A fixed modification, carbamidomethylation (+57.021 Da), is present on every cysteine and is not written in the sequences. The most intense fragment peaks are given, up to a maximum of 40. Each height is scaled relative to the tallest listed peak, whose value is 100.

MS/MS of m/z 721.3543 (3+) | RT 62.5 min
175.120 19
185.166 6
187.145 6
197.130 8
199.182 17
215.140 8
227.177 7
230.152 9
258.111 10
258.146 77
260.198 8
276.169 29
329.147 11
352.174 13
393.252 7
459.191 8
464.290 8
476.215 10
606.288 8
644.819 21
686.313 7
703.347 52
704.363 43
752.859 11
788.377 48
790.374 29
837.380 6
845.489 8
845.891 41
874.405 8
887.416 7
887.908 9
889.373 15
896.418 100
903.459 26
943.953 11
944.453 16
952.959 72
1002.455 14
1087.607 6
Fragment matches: 175.120 y1 +R | 276.169 y2 +T | 606.288 y5 +NSE | 703.347 y6 +P | 352.174 y6++ | 790.374 y7 +S | 903.459 y8 +L | 644.819 y11++ +RND | 752.859 y13++ +TD | 788.377 y14++ +A | 845.891 y15++ +D | 896.418 y16++ +T | 952.959 y17++ +L | 258.146 b3 +SGI | 943.953 b18++ | 686.313 y6-NH3 | 837.380 y15-NH3++ | 887.416 y16-H2O++ | 887.908 y16-NH3++ | 944.453 y17-NH3++ | 230.152 a3 | 187.145 internal-LT-CO | 197.130 internal-LT-H2O | 199.182 internal-IL-CO | 215.140 internal-LT | 227.177 internal-IL
Proposed peptides:
  SGILTDATDRNDLSPNSETR [99%]
Modified residues: none
Molecular formula: C86H144N28O37
Calculated monoisotopic mass: 2161.0247 Da
Mass error: +7.6 ppm
Bonds covered: 12 of 19
Neutral mass: 2161.041 Da
Cleavage: one end was not made by the enzyme
Residues whose order the peaks leave open: S1-I3, T8-D9, R10-D12, N16-E18

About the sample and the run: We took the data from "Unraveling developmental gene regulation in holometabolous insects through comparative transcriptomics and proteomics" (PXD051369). The sample material stems from Bombyx mori. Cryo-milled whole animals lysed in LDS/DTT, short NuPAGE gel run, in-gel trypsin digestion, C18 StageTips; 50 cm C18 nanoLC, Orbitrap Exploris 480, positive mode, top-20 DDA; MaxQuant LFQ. Sample conditions: material: whole animal; time: egg, freshly laid (white); stage: egg. Protein cleavage by trypsin. MS instrument: Orbitrap Exploris 480 | fragmentation: HCD.